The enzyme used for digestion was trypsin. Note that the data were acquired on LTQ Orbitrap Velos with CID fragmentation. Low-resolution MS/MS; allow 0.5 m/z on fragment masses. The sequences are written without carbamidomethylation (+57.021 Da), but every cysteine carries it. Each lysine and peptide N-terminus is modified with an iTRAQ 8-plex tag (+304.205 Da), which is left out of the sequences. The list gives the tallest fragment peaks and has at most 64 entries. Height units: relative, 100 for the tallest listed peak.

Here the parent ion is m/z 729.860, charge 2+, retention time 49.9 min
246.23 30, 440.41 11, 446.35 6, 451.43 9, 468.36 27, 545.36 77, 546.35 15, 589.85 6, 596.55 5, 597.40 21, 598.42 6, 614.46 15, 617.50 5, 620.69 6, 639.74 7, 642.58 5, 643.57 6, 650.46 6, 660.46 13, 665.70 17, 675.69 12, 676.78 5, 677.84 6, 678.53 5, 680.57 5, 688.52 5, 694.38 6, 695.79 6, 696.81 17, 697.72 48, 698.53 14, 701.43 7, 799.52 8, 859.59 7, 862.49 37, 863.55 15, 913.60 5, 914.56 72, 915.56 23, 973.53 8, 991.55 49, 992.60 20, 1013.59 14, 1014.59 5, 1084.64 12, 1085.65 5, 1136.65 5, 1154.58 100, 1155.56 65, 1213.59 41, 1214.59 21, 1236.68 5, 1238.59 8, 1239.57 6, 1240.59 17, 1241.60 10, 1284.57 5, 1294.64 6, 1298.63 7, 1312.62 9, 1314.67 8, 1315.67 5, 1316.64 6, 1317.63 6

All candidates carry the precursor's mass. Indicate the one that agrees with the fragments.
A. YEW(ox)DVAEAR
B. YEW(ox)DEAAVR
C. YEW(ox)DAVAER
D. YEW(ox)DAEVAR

It's A: YEW(ox)DVAEAR. Count of matched b and y ions: 14 for A, 9 for B, 11 for C and 11 for D.

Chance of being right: 0.90
Matched peaks: y2 246.23, a1 440.41, y4 446.35, b1 468.36, y5 545.36, y5 isotope 546.35, b2 597.40, b2 isotope 598.42, y6 660.46, b3 799.52, y7 862.49, y7 isotope 863.55, b4 914.56, b4 isotope 915.56, y8-H2O 973.53, y8 991.55, y8 isotope 992.60, b5 1013.59, b5 isotope 1014.59, b6 1084.64, b6 isotope 1085.65, b7 1213.59, b7 isotope 1214.59, b8 1284.57